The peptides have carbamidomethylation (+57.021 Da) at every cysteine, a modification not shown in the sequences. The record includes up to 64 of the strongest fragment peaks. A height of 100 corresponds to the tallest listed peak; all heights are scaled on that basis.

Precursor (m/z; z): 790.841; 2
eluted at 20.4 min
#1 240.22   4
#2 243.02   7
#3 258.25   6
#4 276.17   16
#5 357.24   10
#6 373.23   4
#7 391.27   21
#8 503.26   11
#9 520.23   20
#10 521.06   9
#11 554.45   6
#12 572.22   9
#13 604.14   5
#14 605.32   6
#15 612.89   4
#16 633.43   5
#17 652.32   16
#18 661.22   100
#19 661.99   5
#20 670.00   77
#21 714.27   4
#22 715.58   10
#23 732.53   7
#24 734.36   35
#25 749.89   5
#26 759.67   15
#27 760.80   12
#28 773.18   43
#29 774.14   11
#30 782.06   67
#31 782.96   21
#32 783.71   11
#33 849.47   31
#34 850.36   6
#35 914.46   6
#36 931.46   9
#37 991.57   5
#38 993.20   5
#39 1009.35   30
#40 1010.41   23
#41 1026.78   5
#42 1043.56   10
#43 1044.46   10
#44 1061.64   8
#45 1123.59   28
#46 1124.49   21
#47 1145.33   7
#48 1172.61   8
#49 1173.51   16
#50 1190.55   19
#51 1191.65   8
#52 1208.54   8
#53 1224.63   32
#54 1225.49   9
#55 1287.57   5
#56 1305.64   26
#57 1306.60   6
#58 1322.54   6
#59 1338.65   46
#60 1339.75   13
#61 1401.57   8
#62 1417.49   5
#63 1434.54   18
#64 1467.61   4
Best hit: IENTNCDTLEDEK - 0.99
Mods: only the fixed ones; Formula: C62H101N17O29S; Calculated mass: 1579.6672 Da; Matched intensity: 70%; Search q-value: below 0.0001; Precursor neutral mass: 1579.667 Da; Stretches of unproven order: none
Fragment annotation:
* 243.02 = b2
* 258.25 = y2-H2O
* 276.17 = y2
* 357.24 = b3
* 373.23 = y3-H2O
* 391.27 = y3
* 503.26 = y4-NH3
* 520.23 = y4
* 521.06 = y4 iso1
* 554.45 = b5-H2O
* 572.22 = b5
* 612.89 = y10^2
* 633.43 = y5
* 670.00 = y11^2
* 714.27 = b6-H2O
* 732.53 = b6
* 734.36 = y6
* 782.06 = parent-H2O^2
* 849.47 = y7
* 850.36 = y7 iso1
* 931.46 = b8-NH3
* 991.57 = y8-H2O
* 1009.35 = y8
* 1010.41 = y8 iso1
* 1043.56 = b9-H2O
* 1044.46 = b9-NH3
* 1061.64 = b9
* 1123.59 = y9
* 1124.49 = y9 iso1
* 1172.61 = b10-H2O
* 1173.51 = b10-NH3
* 1190.55 = b10
* 1191.65 = b10 iso1
* 1224.63 = y10
* 1225.49 = y10 iso1
* 1287.57 = b11-H2O
* 1305.64 = b11
* 1306.60 = b11 iso1
* 1338.65 = y11
* 1339.75 = y11 iso1
* 1417.49 = b12-NH3
* 1434.54 = b12
* 1467.61 = y12

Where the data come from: organism=Eubacterium limosum. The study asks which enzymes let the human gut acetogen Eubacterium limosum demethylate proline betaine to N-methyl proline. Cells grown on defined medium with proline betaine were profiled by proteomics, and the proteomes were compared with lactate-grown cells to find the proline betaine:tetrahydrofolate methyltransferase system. Experimental condition: strain: ATCC 8486; material: cells; medium: defined medium with 50 mM proline betaine; treatment: growth substrate proline betaine. The peptides come from proteins digested with trypsin. Spectrometer: Orbitrap Fusion. Expect fragment mass errors of up to 0.5 m/z.